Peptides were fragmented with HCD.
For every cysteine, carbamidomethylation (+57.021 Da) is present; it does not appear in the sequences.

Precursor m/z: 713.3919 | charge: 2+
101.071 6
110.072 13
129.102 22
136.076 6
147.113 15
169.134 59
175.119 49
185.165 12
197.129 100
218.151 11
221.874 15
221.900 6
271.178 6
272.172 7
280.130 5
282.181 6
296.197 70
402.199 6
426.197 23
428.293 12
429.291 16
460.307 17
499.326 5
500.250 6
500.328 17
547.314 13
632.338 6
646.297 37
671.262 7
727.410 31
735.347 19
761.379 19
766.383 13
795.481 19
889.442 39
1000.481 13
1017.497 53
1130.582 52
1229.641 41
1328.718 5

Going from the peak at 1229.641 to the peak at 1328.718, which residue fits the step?
Delta = 99.077; match: valine (V) (residue mass 99.068).

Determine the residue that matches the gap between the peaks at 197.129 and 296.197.
The two peaks differ by 99.068; this matches valine (V), residue mass 99.068.

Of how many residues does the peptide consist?
13 residues long.

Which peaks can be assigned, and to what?
| m/z | ion |
|---|---|
| 175.119 | y1 +R |
| 272.172 | y2 +P |
| 632.338 | y6 |
| 761.379 | y7 +E |
| 889.442 | y8 +Q |
| 1017.497 | y9 +Q |
| 1130.582 | y10 +I |
| 1229.641 | y11 +V |
| 1328.718 | y12 +V |
| 197.129 | b2 +PV |
| 296.197 | b3 +V |
| 500.250 | y9-H2O^2 |
| 169.134 | a2 |
| 101.071 | imm Q |

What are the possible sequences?
PVVIQQETTGTPR (confident)

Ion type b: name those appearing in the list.
b2 and b3.

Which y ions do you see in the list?
y1, y2, y6, y7, y8, y9, y10, y11 and y12.